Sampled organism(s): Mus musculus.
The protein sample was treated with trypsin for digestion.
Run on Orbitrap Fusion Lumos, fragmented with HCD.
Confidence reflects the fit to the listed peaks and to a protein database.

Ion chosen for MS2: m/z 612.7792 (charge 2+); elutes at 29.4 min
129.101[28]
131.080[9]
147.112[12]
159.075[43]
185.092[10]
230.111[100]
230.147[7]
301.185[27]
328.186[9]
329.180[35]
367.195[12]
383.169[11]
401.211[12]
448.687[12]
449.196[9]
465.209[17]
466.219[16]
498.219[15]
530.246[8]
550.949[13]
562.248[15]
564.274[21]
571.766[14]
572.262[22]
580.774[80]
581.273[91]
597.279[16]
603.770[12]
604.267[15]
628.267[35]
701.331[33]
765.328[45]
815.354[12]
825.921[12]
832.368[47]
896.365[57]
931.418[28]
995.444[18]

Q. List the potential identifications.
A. TGAVMHYGNM[Oxidation]K (0.99)

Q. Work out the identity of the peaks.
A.
- b3, 230.111
- precursor-CH4SO^2 iso1, 581.273
- precursor-CH4SO^2, 580.774
- y7, 896.365
- y7-CH4SO, 832.368
- y6, 765.328
- b2, 159.075
- b4, 329.180
- y5, 628.267
- y6-CH4SO, 701.331
- y1-H2O, 129.101
- a4, 301.185
- y5-CH4SO, 564.274
- y8, 995.444
- y4, 465.209
- b6, 597.279
- y8-CH4SO^2, 466.219
- y10^2, 562.248
- y8^2, 498.219
- precursor-NH3^2, 604.267
- y7^2, 448.687
- y1, 147.112
- precursor-H2O^2, 603.770
- y4-CH4SO, 401.211
- y6^2, 383.169
- a2, 131.080
- y2-CH4SO, 230.147